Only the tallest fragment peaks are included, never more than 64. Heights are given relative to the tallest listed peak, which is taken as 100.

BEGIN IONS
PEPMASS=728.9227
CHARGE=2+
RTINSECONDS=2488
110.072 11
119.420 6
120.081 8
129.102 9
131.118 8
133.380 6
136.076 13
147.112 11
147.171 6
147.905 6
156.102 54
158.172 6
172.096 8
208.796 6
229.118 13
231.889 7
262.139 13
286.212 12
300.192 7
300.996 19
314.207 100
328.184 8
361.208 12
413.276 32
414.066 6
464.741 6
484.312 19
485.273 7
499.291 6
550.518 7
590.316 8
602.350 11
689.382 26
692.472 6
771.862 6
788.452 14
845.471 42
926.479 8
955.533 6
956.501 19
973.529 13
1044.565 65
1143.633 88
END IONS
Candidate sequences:
* LK[Lactyl]VAQGVSGAIVDK	fairly confident
Modifications: lactylation on K2 | Source protein: Inosine-5'-monophosphate dehydrogenase (LOC113214682, A0A6J1TGG2) | Position in protein: 442-455 | Residues whose order the peaks leave open: L1-K2, G9-I11
Fragment ions:
314.207 → b2
1143.633 → y12
1044.565 → y11
845.471 → y9
413.276 → b3
689.382 → y7
484.312 → b4
956.501 → y10-NH3
788.452 → y8
262.139 → y2
973.529 → y10
286.212 → a2
361.208 → y3
147.112 → y1
602.350 → y6
129.102 → y1-H2O
328.184 → int(IVD)
300.192 → int(K[Lactyl]V)

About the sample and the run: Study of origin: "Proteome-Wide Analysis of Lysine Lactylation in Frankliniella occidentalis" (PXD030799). In terms of species, the sample is from Frankliniella sp. BIOUG14947-G11. The sample: material: whole insect; extract: anti-lactyllysine immunoaffinity enrichment. Enzymatic digestion was performed using trypsin. Tandem mass spectra were obtained on Q Exactive HF by means of HCD fragmentation.